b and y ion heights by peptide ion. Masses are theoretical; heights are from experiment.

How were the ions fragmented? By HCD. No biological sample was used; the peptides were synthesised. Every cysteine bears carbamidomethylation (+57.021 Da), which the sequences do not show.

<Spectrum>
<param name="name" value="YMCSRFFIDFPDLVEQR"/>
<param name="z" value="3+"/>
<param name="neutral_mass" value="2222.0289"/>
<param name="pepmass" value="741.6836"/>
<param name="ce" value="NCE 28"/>
<mz>175.119 295.111 303.178 428.730 432.220 502.264 531.289 610.765 644.373 759.400 845.343 856.452 884.954 964.970 992.412 1003.521 1030.490 1105.496 1118.548 1220.523 1367.591</mz>
<y>10 8 12 54 12 8 21 13 28 32 6 100 5 33 13 15 12 6 13 47 19</y>
<ann>"y1" "b2" "y2" "y7(2+)" "y3" "y8(2+)" "y4" "b9(2+)" "y5" "y6" "b6" "y7" "y14(2+)" "y15(2+)" "b7" "y8" "y16(2+)" "b8" "y9" "b9" "b10"</ann>
</Spectrum>

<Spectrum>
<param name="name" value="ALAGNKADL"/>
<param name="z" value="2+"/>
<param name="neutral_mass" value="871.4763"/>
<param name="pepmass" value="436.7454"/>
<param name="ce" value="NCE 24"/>
<mz>132.102 185.128 247.129 256.166 313.187 344.685 371.198 401.227 427.230 446.261 555.325 560.304 617.325 626.362 688.362 741.389 801.446</mz>
<y>9 51 4 8 2 7 6 9 3 1 1 4 23 4 100 9 2</y>
<ann>"y1" "b2" "y2" "b3" "b4" "y7(2+)" "b8(2+)" "y8(2+)" "b5" "y4" "b6" "y5" "y6" "b7" "y7" "b8" "y8"</ann>
</Spectrum>

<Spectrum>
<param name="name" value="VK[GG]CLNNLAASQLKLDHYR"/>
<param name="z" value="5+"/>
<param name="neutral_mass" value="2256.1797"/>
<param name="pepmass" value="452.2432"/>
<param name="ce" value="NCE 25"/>
<mz>175.119 238.124 251.626 308.168 338.182 342.214 352.180 358.201 365.189 387.212 410.891 416.227 422.211 434.570 472.265 472.769 475.241 478.753 502.244 510.279 536.799 580.315 590.268 615.328 615.833 651.352 657.335 703.352 707.894 729.371 831.447 843.414 944.531</mz>
<y>6 5 2 2 7 7 3 2 7 25 40 7 14 63 8 16 15 4 16 2 12 100 8 10 98 65 3 17 6 12 10 19 6</y>
<ann>"y1" "y3(2+)" "b3(2+)" "b4(2+)" "y2" "b2" "y5(2+)" "y8(3+)" "b5(2+)" "y9(3+)" "y10(3+)" "y6(2+)" "b6(2+)" "y11(3+)" "y12(3+)" "y7(2+)" "y3" "b7(2+)" "b3" "y13(3+)" "y8(2+)" "y9(2+)" "y4" "b4" "y10(2+)" "y11(2+)" "b11(2+)" "y5" "y12(2+)" "b5" "y6" "b6" "y7"</ann>
</Spectrum>

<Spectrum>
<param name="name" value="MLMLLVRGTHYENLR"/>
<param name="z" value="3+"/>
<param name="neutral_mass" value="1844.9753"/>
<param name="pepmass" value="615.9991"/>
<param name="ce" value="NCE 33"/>
<mz>175.119 245.132 376.172 402.246 416.209 531.289 573.294 622.828 658.354 679.370 694.352 735.912 801.433 831.411 857.975 989.480 1015.579</mz>
<y>6 28 5 4 2 3 4 12 1 27 6 44 100 2 29 4 1</y>
<ann>"y1" "b2" "b3" "y3" "y6(2+)" "y4" "y9(2+)" "y10(2+)" "b11(2+)" "y11(2+)" "y5" "y12(2+)" "y13(2+)" "y6" "y14(2+)" "y8" "b9"</ann>
</Spectrum>

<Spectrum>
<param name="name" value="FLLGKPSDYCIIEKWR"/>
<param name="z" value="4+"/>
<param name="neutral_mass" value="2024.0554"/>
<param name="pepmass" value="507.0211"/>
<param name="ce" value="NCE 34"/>
<mz>175.119 261.160 361.198 366.214 422.756 489.293 489.575 502.771 532.273 551.280 584.303 588.975 618.336 626.670 641.816 685.332 704.371 731.420 733.858 797.906 826.417 844.504 882.959 1004.535 1167.598 1282.625 1369.657 1466.710</mz>
<y>8 14 7 4 2 13 7 3 6 3 8 13 27 5 4 11 1 26 100 3 10 14 2 9 4 3 5 1</y>
<ann>"y1" "b2" "y2" "y5(2+)" "y6(2+)" "y3" "y11(3+)" "y7(2+)" "y12(3+)" "y13(3+)" "y8(2+)" "y14(3+)" "y4" "y15(3+)" "y9(2+)" "y10(2+)" "b12(2+)" "y5" "y11(2+)" "y12(2+)" "y13(2+)" "y6" "y14(2+)" "y7" "y8" "y9" "y10" "y11"</ann>
</Spectrum>

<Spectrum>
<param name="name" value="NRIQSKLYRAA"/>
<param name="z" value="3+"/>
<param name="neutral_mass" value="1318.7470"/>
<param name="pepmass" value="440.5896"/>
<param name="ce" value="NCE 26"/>
<mz>256.651 271.151 297.174 300.167 317.193 361.221 364.214 384.235 404.737 420.756 480.257 512.294 525.309 580.338 593.341 599.326 721.436 727.421 808.468</mz>
<y>4 7 5 3 4 8 3 14 5 22 60 26 4 1 100 33 10 16 11</y>
<ann>"b4(2+)" "b2" "y5(2+)" "b5(2+)" "y3" "y6(2+)" "b6(2+)" "b3" "y7(2+)" "b7(2+)" "y4" "b4" "y9(2+)" "b9(2+)" "y5" "b5" "y6" "b6" "y7"</ann>
</Spectrum>

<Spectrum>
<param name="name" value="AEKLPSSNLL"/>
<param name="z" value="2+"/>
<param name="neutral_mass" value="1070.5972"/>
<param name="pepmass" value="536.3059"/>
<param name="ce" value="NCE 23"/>
<mz>132.102 201.087 245.186 329.182 359.229 414.217 442.266 446.261 470.759 500.787 533.293 539.319 626.351 630.346 713.383 743.430 827.426 871.525 940.510 1000.567</mz>
<y>24 28 23 15 3 56 54 3 84 2 4 8 5 53 7 17 100 32 30 2</y>
<ann>"y1" "b2" "y2" "b3" "y3" "b8(2+)" "b4" "y4" "b9(2+)" "y9(2+)" "y5" "b5" "b6" "y6" "b7" "y7" "b8" "y8" "b9" "y9"</ann>
</Spectrum>

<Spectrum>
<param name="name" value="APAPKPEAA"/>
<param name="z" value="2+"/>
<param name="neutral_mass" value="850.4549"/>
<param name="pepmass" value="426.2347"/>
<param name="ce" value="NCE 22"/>
<mz>161.092 169.097 240.134 306.671 342.190 346.192 381.711 387.187 390.716 612.335 683.372 691.377 762.414 780.425</mz>
<y>9 39 33 6 13 8 13 7 100 60 48 9 7 9</y>
<ann>"y2" "b2" "b3" "y6(2+)" "y7(2+)" "b7(2+)" "b8(2+)" "y4" "y8(2+)" "y6" "y7" "b7" "b8" "y8"</ann>
</Spectrum>

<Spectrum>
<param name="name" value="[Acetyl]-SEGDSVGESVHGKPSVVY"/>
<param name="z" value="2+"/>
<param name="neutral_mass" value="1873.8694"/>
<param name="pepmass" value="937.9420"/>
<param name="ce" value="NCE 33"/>
<mz>130.050 182.081 259.092 281.150 316.114 431.141 518.173 564.303 617.241 629.825 674.263 679.359 692.398 722.875 749.419 803.305 808.899 886.478 985.547 1072.579 1126.465 1258.643 1311.581 1357.711 1444.743</mz>
<y>47 21 31 34 71 69 100 45 19 16 17 8 19 11 49 6 5 63 9 24 15 63 21 10 5</y>
<ann>"b1" "y1" "b2" "y2" "b3" "b4" "b5" "y5" "b6" "y12(2+)" "b7" "y13(2+)" "y6" "y14(2+)" "y7" "b8" "y16(2+)" "y8" "y9" "y10" "b11" "y12" "b13" "y13" "y14"</ann>
</Spectrum>

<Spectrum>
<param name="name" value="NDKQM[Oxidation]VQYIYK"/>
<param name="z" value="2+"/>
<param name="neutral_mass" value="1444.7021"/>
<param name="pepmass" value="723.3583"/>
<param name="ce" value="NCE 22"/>
<mz>147.113 230.077 310.176 358.172 423.260 430.700 486.231 512.232 568.774 586.324 608.823 633.266 650.306 666.337 732.334 813.451 860.393 960.486 1023.456 1088.544 1136.541 1216.639 1299.604</mz>
<y>24 9 80 22 22 6 20 14 12 26 100 9 11 34 18 19 14 29 16 50 41 2 16</y>
<ann>"y1" "b2" "y2" "b3" "y3" "b7(2+)" "b4" "b8(2+)" "b9(2+)" "y4" "y9(2+)" "b5" "b10(2+)" "y10(2+)" "b6" "y6" "b7" "y7" "b8" "y8" "b9" "y9" "b10"</ann>
</Spectrum>

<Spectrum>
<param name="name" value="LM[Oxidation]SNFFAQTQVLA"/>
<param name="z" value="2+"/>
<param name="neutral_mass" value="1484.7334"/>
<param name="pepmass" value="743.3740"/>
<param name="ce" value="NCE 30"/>
<mz>203.139 261.127 302.207 462.202 609.270 756.339 827.376 955.434 1056.482 1184.541 1283.609</mz>
<y>100 34 12 13 56 46 27 36 12 28 13</y>
<ann>"y2" "b2" "y3" "b4" "b5" "b6" "b7" "b8" "b9" "b10" "b11"</ann>
</Spectrum>

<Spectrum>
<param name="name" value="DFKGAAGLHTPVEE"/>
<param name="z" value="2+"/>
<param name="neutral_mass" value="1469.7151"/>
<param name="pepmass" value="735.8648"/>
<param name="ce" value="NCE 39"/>
<mz>148.060 263.103 277.103 376.171 391.198 448.219 449.233 473.224 499.756 519.256 574.272 590.293 647.315 662.338 711.331 760.399 824.415 881.436 897.458 998.505 1080.532</mz>
<y>38 18 44 22 18 42 30 100 10 28 22 58 14 4 12 38 4 4 16 10 12</y>
<ann>"y1" "b2" "y2" "y3" "b3" "b4" "b9(2+)" "y4" "b10(2+)" "b5" "y5" "b6" "b7" "b13(2+)" "y6" "b8" "y7" "y8" "b9" "b10" "y11"</ann>
</Spectrum>

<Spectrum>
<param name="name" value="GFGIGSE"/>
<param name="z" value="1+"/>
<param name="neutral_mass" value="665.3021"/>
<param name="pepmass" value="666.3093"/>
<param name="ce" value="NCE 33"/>
<mz>148.060 205.097 235.092 262.119 292.114 375.203 405.198 462.219</mz>
<y>20 27 16 100 19 7 6 6</y>
<ann>"y1" "b2" "y2" "b3" "y3" "b4" "y4" "y5"</ann>
</Spectrum>

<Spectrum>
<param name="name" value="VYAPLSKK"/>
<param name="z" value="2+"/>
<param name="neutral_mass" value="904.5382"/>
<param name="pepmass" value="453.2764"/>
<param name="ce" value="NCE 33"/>
<mz>147.113 263.139 275.208 286.692 322.211 334.176 362.240 403.742 475.324 572.377 643.414 806.477</mz>
<y>14 62 13 18 6 6 32 3 12 100 99 42</y>
<ann>"y1" "b2" "y2" "y5(2+)" "y6(2+)" "b3" "y3" "y7(2+)" "y4" "y5" "y6" "y7"</ann>
</Spectrum>